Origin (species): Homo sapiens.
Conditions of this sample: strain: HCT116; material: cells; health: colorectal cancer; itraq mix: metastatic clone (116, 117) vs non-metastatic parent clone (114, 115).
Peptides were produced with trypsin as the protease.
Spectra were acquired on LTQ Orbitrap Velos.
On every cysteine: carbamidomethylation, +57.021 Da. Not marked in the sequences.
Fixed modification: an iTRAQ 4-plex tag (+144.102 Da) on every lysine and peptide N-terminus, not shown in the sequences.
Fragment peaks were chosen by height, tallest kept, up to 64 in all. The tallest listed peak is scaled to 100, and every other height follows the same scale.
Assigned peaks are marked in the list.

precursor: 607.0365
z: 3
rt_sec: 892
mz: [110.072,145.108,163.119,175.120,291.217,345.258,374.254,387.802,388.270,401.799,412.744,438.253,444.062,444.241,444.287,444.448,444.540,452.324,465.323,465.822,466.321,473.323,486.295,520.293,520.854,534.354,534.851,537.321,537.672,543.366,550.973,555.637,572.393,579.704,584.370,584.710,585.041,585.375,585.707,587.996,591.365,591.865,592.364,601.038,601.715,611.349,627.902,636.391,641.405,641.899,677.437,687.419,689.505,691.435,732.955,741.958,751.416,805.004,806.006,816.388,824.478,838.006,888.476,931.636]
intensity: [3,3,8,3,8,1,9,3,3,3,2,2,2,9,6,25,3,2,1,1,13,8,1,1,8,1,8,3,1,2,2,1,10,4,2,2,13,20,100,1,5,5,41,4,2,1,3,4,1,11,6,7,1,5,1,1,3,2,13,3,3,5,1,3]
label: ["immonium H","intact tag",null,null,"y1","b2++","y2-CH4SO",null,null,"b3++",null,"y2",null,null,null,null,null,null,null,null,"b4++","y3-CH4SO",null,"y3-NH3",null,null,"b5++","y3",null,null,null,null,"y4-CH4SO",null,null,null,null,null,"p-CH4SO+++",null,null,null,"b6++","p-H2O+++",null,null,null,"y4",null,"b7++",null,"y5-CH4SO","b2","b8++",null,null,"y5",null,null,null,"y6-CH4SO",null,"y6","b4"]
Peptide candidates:
#1 KKIEHDVVM(+15.99)K, 0.99
PTMs: oxidation on M9
Elemental formula: C70[13C]12H143N19[15N]4O20S
Calculated monoisotopic mass: 1818.0884 Da
Intensity explained: 59%
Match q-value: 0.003
Protein match: Leydig cell tumor 10 kDa protein homolog (C19orf53, Q9UNZ5)
Protein positions: 59-68
Species: Homo sapiens
Precursor neutral mass: 1818.088 Da